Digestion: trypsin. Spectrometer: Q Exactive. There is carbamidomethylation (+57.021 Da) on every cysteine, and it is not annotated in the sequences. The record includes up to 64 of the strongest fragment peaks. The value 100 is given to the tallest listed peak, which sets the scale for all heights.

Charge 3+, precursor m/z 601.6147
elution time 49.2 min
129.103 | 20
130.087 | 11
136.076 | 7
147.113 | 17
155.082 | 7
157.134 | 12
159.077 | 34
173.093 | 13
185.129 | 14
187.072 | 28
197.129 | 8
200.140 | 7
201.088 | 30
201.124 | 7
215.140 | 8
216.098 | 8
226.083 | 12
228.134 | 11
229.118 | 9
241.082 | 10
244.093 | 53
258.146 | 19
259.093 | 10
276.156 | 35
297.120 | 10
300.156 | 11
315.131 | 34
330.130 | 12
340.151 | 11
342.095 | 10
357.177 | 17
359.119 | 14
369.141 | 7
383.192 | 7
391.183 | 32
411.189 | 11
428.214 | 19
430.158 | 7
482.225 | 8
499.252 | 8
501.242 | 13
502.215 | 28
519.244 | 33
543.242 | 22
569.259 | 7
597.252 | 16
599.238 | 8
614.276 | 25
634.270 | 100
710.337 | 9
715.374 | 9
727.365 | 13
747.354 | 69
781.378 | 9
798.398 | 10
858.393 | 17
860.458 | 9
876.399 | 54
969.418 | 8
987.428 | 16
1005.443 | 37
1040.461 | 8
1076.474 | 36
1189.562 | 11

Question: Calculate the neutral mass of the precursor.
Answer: A neutral mass of 1801.822 Da follows from (m/z − 1.00728) × 3.

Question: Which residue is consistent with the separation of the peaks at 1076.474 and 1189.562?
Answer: Spacing 113.088 -> leucine or isoleucine (L/I), residue mass 113.084.

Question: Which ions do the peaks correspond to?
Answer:
- y1 +K, 147.113
- y2 +E, 276.156
- y3 +N[+0.9840], 391.183
- y4 +Q, 519.244
- y5 +D, 634.270
- y6 +L, 747.354
- y7 +E, 876.399
- y8 +E, 1005.443
- y9 +A, 1076.474
- y10 +L, 1189.562
- b2 +DA, 187.072
- b3 +L, 300.156
- b5 +NE, 543.242
- b6 +A, 614.276
- b7 +L, 727.365
- b8 +A, 798.398
- y1-H2O, 129.103
- y1-NH3, 130.087
- y2-H2O, 258.146
- y4-NH3, 502.215
- y7-H2O, 858.393
- y8-H2O, 987.428
- b6-NH3, 597.252
- b7-NH3, 710.337
- b8-NH3, 781.378
- a2, 159.077
- int AL-CO, 157.134
- int EA-CO, 173.093
- int AL, 185.129
- int LN-CO, 200.140
- int EA, 201.088
- int LD-CO, 201.124
- int NE-CO, 216.098
- int NE-H2O, 226.083
- int LN, 228.134
- int LD, 229.118
- int EE-H2O, 241.082
- int NE, 244.093
- int EE, 259.093
- int NEA-H2O, 297.120
- int NEA, 315.131
- int AEE, 330.130
- int LNE, 357.177
- int DQN[+0.9840], 359.119
- int ALNE, 428.214

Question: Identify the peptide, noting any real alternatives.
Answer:
#1 DALNEALAEELDQN[+0.9840]EK (prob. 99%)

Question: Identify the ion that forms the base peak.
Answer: The peak at m/z 634.270 comes from y5, that is, the last 5 residues (DQNEK), charge 1+.

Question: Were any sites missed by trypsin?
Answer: No, none.